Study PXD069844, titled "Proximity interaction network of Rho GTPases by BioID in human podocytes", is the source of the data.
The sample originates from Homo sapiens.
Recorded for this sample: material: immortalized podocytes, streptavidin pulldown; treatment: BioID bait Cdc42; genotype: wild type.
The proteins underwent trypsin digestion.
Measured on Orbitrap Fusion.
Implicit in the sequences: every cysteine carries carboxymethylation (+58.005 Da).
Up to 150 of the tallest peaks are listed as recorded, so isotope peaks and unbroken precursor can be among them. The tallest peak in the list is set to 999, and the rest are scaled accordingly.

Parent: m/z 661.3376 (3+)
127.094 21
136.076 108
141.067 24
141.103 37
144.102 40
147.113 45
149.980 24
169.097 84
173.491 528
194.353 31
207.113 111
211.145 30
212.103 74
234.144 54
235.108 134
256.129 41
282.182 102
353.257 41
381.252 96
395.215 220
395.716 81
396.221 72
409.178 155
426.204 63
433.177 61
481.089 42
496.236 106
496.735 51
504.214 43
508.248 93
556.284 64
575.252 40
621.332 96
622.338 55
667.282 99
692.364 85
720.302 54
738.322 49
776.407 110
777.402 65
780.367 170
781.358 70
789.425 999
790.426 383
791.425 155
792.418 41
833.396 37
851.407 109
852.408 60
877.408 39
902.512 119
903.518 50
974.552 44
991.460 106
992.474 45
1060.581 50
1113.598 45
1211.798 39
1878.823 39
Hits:
- YAICSALAASALPALVM(+15.99)S(+27.99)K, probability 90%
Chemical formula: C87H144N20O28S2 | Monoisotopic mass: 1980.9900 Da | Precursor error: +0.5 ppm | Share of listed intensity explained: 68% | Organism: Homo sapiens | Measured neutral mass: 1980.991 Da | Residues the ladder does not order: Y1-A2, I3-A6, S10-A11, M17-S18
Fragment assignments: 147.113 [y1], 409.178 [y3], 508.248 [y4], 621.332 [y5], 692.364 [y6], 789.425 [y7], 395.215 [y7++], 902.512 [y8], 1060.581 [y10], 235.108 [b2], 667.282 [b6], 780.367 [b7], 851.407 [b8], 1113.598 [y11-H2O], 833.396 [b8-H2O], 991.460 [b10-H2O], 207.113 [a2], 141.103 [internal-PA-CO], 169.097 [internal-PA], 211.145 [internal-LP], 282.182 [internal-ALP], 381.252 [internal-PALV], 433.177 [internal-AICS], 136.076 [imm. Y], 395.716 [y7++ iso1], 396.221 [y7++ iso2], 622.338 [y5 iso1], 790.426 [y7 iso1], 791.425 [y7 iso2], 852.408 [b8 iso1], 903.518 [y8 iso1]